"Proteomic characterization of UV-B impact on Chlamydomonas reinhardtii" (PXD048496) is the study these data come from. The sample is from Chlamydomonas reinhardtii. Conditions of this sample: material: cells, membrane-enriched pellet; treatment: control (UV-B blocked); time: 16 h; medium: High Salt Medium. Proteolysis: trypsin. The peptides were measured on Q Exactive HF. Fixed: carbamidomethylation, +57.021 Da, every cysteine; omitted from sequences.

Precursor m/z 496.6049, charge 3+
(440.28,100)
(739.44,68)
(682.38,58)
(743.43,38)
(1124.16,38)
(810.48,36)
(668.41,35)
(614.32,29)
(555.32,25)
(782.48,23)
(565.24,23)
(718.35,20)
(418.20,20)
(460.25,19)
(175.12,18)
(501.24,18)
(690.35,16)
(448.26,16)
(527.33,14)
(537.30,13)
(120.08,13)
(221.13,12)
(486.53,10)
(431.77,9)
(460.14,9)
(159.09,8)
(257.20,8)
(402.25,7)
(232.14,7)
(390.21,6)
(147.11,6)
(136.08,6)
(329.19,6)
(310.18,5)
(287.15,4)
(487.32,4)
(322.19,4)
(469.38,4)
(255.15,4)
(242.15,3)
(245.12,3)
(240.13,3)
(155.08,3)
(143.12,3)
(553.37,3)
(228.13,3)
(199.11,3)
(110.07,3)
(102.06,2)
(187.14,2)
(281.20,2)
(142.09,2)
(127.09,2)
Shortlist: {"VRDALLAALM(ox)GEGR": 0.99}
PTMs: oxidation on M10 | Elemental formula: C62H110N20O20S | Theoretical neutral mass: 1486.7926 Da | Explained intensity: 39% | Backbone bonds with an ion: 8 of 13 | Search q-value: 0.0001 | Protein match: TATA-binding protein interacting (TIP20) domain-containing protein (CHLRE_03g177053v5, A0A2K3DXH4) | Protein positions: 194-207 | Observed mass: 1486.793 Da | Order not fixed by the main ion series: V1-L5, G11-E12
Interpreted peaks: 102.06 -> imm E | 120.08 -> b2-NH3++ | 175.12 -> y1+ | 232.14 -> y2+ | 418.20 -> y4+ | 501.24 -> y5-CH4SO+ | 527.33 -> a5+ | 555.32 -> b5+ | 565.24 -> y5+ | 614.32 -> y6-CH4SO+ | 668.41 -> b6+ | 739.44 -> b7+ | 810.48 -> b8+